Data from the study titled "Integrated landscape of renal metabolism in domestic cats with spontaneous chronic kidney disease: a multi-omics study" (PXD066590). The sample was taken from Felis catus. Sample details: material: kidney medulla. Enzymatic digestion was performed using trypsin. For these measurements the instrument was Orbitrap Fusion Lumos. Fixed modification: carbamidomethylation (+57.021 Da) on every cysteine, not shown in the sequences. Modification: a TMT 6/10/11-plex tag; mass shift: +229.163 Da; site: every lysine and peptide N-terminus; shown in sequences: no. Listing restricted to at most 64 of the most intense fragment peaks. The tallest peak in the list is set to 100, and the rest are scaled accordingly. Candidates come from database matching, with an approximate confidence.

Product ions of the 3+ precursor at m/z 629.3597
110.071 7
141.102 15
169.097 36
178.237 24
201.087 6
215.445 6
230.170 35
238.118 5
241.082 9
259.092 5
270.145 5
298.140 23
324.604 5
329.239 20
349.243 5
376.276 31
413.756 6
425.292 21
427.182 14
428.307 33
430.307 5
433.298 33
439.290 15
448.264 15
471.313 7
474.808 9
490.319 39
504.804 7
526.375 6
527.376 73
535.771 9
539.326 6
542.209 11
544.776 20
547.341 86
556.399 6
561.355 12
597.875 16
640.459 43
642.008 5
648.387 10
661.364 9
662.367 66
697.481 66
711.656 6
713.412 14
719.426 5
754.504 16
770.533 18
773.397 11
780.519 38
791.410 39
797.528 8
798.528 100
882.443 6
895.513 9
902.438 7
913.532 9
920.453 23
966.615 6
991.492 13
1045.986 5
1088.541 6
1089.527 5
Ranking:
- VVVLGTPAEEDGGGK [0.99]
Modifications: only the fixed ones
Formula: C77[13C]8H142N18[15N]2O27
Calculated mass: 1885.0562 Da
Species: Felis catus
Neutral mass: 1885.057 Da
Peak identities:
110.071 7 n/a
141.102 15 internal PA-CO
169.097 36 internal PA
178.237 24 n/a
201.087 6 internal AE
215.445 6 n/a
230.170 35 cleaved tag
238.118 5 n/a
241.082 9 internal EE-H2O
259.092 5 internal EE
270.145 5 internal TPA
298.140 23 internal PAE
324.604 5 n/a
329.239 20 b1
349.243 5 n/a
376.276 31 y1
413.756 6 n/a
425.292 21 n/a
427.182 14 internal PAEE
428.307 33 b2
430.307 5 n/a
433.298 33 y2
439.290 15 n/a
448.264 15 n/a
471.313 7 n/a
474.808 9 n/a
490.319 39 y3
504.804 7 n/a
526.375 6 n/a
527.376 73 b3
535.771 9 y9-H2O^2+
539.326 6 n/a
542.209 11 internal PAEED
544.776 20 y9^2+
547.341 86 y4
556.399 6 n/a
561.355 12 n/a
597.875 16 n/a
640.459 43 b4
642.008 5 n/a
648.387 10 n/a
661.364 9 n/a
662.367 66 y5
697.481 66 b5
711.656 6 n/a
713.412 14 n/a
719.426 5 n/a
754.504 16 n/a
770.533 18 a6
773.397 11 y6-H2O
780.519 38 b6-H2O
791.410 39 y6
797.528 8 n/a
798.528 100 b6
882.443 6 n/a
895.513 9 n/a
902.438 7 y7-H2O
913.532 9 n/a
920.453 23 y7
966.615 6 b8
991.492 13 y8
1045.986 5 n/a
1088.541 6 y9
1089.527 5 n/a